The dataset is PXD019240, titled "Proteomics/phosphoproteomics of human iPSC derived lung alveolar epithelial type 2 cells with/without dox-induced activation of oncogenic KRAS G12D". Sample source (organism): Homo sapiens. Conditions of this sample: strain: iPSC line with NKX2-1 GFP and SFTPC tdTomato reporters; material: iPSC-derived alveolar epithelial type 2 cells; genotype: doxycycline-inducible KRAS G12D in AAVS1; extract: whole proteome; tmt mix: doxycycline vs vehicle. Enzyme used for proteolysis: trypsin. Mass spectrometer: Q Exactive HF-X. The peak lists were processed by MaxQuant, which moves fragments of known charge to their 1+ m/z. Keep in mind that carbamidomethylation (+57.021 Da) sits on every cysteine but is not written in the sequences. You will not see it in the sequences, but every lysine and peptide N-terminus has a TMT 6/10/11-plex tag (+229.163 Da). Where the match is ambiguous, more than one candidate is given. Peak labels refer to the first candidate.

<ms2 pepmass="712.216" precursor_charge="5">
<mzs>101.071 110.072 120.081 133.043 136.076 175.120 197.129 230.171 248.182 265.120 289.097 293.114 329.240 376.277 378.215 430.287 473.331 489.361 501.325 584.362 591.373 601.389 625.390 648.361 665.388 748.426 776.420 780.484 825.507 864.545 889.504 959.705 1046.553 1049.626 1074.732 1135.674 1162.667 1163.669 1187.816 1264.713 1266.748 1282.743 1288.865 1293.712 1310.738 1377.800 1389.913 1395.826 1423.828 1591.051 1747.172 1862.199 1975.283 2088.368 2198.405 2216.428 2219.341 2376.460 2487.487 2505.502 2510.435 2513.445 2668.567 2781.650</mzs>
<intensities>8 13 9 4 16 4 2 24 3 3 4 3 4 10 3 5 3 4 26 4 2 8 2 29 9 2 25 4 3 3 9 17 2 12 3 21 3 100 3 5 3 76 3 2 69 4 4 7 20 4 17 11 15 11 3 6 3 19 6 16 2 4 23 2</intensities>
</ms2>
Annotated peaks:
- b4, 648.36
- b3, 501.33
- b5, 776.42
- tag ion, 230.17
- y16, 2668.57
- y14, 2376.46
- y9, 1747.17
- y4, 959.71
- y15, 2505.50
- imm Y, 136.08
- y11, 1975.28
- y12, 2088.37
- y10, 1862.20
- y1, 376.28
- b6, 889.50
- imm Q, 101.07
- y13, 2216.43
- y15-18, 2487.49
- b2, 430.29
- b4-64, 584.36
- b1, 329.24
- imm C(cam), 133.04
- y8, 1389.91
- y2, 489.36
- y13-18, 2198.41
- y6, 1187.82
- y7, 1288.87
- b6-64, 825.51
- y5, 1074.73
- a3, 473.33
- y17, 2781.65
- a5, 748.43
Call: VTAM[Oxidation]QLYECQLIDKTTLDKLLK (firm)
Elemental formula: C148[13C]16H278N32[15N]4O45S2 | Calculated monoisotopic mass: 3556.0431 Da | Backbone bonds with an ion: 20 of 21 | From protein: Desmoplakin (DSP, P15924) | Protein's organism: Homo sapiens | Neutral mass: 3556.044 Da